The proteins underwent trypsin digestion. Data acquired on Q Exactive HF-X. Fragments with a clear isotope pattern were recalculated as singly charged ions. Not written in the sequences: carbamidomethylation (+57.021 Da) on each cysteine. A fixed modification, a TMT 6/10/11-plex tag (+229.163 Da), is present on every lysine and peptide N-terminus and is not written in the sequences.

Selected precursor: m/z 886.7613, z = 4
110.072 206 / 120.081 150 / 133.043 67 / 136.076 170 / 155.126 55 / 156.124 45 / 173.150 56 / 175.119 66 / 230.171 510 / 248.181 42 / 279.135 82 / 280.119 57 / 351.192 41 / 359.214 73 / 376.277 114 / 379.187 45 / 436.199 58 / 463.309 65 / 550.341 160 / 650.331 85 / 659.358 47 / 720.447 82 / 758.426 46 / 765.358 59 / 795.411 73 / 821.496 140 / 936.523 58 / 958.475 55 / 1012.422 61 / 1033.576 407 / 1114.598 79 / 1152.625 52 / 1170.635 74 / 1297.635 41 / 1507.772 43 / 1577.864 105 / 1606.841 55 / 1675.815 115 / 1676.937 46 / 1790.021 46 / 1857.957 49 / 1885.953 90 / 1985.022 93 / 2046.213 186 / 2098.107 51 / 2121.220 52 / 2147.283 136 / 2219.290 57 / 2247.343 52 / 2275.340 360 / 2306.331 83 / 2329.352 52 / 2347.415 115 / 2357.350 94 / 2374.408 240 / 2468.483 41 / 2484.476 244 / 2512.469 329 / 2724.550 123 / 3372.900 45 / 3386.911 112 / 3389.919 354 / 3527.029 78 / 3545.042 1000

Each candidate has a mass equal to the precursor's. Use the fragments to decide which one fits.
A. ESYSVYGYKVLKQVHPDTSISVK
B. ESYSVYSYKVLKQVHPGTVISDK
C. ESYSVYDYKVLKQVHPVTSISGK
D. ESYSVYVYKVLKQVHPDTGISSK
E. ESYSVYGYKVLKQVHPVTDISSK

D. In terms of matched b and y ions, the counts are 4 for A, 4 for B, 6 for C, 17 for D and 6 for E.

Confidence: 0.99
Labelled peaks:
110.07,imm. H
136.08,imm. Y
230.17,tag ion
359.21,b1
376.28,y1
463.31,y2
550.34,y3
720.45,y5
795.41,b5
821.50,y6
936.52,y7
958.48,b6
1033.58,y8
1152.63,y9-H2O
1170.64,y9
1577.86,b9
1676.94,b10
1790.02,b11
2147.28,b12
2247.34,a13
2275.34,b13
2374.41,b14